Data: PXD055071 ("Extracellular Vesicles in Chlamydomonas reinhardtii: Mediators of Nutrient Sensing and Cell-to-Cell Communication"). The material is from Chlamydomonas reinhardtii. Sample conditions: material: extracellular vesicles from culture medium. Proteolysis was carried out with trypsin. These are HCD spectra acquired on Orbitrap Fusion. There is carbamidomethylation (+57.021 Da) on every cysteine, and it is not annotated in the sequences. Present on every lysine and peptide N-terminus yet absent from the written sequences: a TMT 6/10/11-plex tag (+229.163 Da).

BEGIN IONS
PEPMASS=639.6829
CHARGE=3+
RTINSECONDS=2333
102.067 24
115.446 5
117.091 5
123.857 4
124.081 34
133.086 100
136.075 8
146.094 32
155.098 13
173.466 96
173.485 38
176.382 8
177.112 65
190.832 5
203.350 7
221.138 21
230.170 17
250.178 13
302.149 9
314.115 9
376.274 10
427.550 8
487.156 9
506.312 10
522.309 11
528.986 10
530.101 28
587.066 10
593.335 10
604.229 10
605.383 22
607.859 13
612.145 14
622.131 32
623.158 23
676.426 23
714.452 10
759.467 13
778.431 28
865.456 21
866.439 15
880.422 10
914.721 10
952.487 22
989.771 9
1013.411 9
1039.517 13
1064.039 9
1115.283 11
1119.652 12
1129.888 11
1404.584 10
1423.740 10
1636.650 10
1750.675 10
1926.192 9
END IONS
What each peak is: y(7) (778.431) | b(4) (676.426) | b(3) (605.383) | y(9) (952.487) | y(8) (865.456) | cleaved tag (230.170) | b(5)-H2O (759.467) | y(10) (1039.517) | y(4) (522.309) | y(5) (593.335) | b(2) (506.312) | immonium Y (136.075)
Peptide call: YLVATTSSSGQAYIAR
Estimated confidence: near certain, 99%
Modified residues: only the fixed ones
Chemical formula: C82[13C]4H138N21[15N]O27
Calculated monoisotopic mass: 1916.0206 Da
Error: +3.3 ppm
Explained intensity: 20%
Bonds covered: 9 of 15
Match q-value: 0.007
Precursor neutral mass: 1916.027 Da
Order not shown by the fragments: Y1-L2, G10-Q11, Y13-R16